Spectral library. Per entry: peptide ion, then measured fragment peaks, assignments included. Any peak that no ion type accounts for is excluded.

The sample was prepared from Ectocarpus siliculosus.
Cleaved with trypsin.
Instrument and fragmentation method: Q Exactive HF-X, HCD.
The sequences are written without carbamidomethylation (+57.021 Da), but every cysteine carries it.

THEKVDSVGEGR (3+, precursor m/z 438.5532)
102.056 [9] "immonium E"
110.072 [11] "immonium H"
112.088 [8] "immonium R-NH3"
158.093 [7] "y1-NH3"
175.119 [93] "y1"
215.114 [7] "y2-NH3"
232.141 [28] "y2"
239.114 [32] "b2"
361.184 [7] "y3"
368.160 [9] "b3"
390.191 [10] "b7-H2O^2"
404.872 [7] "y11^3"
405.206 [7] "y11^3 iso1"
418.205 [100] "y4"
517.270 [19] "y5"
538.274 [6] "y10^2"
604.304 [24] "y6"
719.330 [18] "y7"
818.402 [7] "y8"
Posterior probability: 0.99

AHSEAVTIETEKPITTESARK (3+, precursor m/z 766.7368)
181.109 [16] "a2"
209.104 [83] "b2"
296.135 [12] "b3"
359.194 [5] "TEK internal"
425.178 [6] "b4"
461.284 [4] "y4"
496.216 [9] "b5"
501.783 [16] "y9^2"
565.828 [7] "y10^2"
595.282 [8] "b6"
678.323 [5] "b7-H2O"
680.874 [6] "y12^2"
691.379 [4] "y6"
696.325 [7] "b7"
743.056 [8] "y20^3"
743.389 [12] "y20^3 iso1"
745.381 [5] "b14-NH3^2"
760.736 [13] "p-H2O^3"
761.069 [27] "p-NH3^3"
791.400 [5] "b8-H2O"
792.419 [14] "y7"
809.419 [7] "b8"
852.465 [14] "y15^2"
901.995 [10] "y16^2"
905.503 [4] "y8"
937.510 [9] "y17^2"
938.014 [11] "y17^2 iso1"
938.475 [10] "b9"
1002.043 [12] "y18^2"
1002.556 [100] "y9"
1036.531 [11] "y19-H2O^2"
1037.046 [7] "y19-NH3^2"
1045.555 [54] "y19^2"
1130.640 [10] "y10"
1150.534 [10] "b11-H2O"
1168.538 [6] "b11"
1259.673 [5] "y11"
1360.741 [5] "y12"
1489.760 [5] "y13"
1703.903 [4] "y15"
Posterior probability: 0.99

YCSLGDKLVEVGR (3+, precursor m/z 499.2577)
133.043 [7] "immonium C(cam)"
136.076 [100] "immonium Y"
158.092 [6] "y1-NH3"
175.119 [19] "y1"
324.101 [7] "b2"
331.210 [10] "y3"
400.754 [5] "y7^2"
460.251 [19] "y4"
486.779 [8] "y9^2"
543.318 [8] "y10^2"
559.323 [26] "y5"
586.837 [30] "y11^2"
666.853 [14] "y12^2"
672.405 [18] "y6"
800.503 [5] "y7"
972.546 [11] "y9"
Posterior probability: 0.99

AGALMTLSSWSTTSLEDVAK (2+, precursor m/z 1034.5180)
147.113 [7] "y1"
200.103 [42] "b3"
218.150 [14] "y2"
233.095 [7] "MT internal"
242.149 [10] "GAL internal"
285.192 [35] "a4"
313.187 [38] "b4"
317.217 [10] "y3"
328.168 [11] "LMT-H2O internal"
346.179 [9] "LMT internal"
414.235 [7] "y4-H2O"
416.230 [9] "a5"
432.245 [18] "y4"
444.227 [14] "b5"
527.260 [26] "b6-H2O"
545.277 [18] "b6"
561.287 [16] "y5"
640.349 [21] "b7-H2O"
658.360 [8] "b7"
674.374 [13] "y6"
761.401 [21] "y7"
862.448 [17] "y8"
963.499 [20] "y9"
1050.531 [56] "y10"
1087.524 [7] "b11-H2O"
1236.608 [43] "y11"
1323.641 [48] "y12"
1392.656 [8] "y13-H2O"
1410.674 [100] "y13"
1523.764 [37] "y14"
1624.804 [42] "y15"
1755.834 [18] "y16"
Posterior probability: 0.99

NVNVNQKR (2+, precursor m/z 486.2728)
72.082 [14] "immonium V"
84.082 [9] "immonium K-NH3"
87.056 [11] "a1"
112.087 [3] "immonium R-NH3"
158.093 [1] "y1-NH3"
175.119 [17] "y1"
186.124 [100] "a2"
197.093 [2] "b2-NH3"
214.119 [32] "b2"
273.163 [1] "y4^2"
303.214 [3] "y2"
311.137 [3] "b3-NH3"
322.696 [2] "y5^2"
328.161 [8] "b3"
371.205 [3] "y6-NH3^2"
379.717 [17] "y6^2"
420.738 [2] "y7-NH3^2"
427.229 [1] "b4"
429.254 [10] "y7^2"
431.271 [3] "y3"
477.766 [9] "p-NH3^2"
528.290 [2] "y4-NH3"
545.317 [19] "y4"
644.384 [15] "y5"
741.400 [9] "y6-NH3"
758.427 [53] "y6"
Posterior probability: 0.99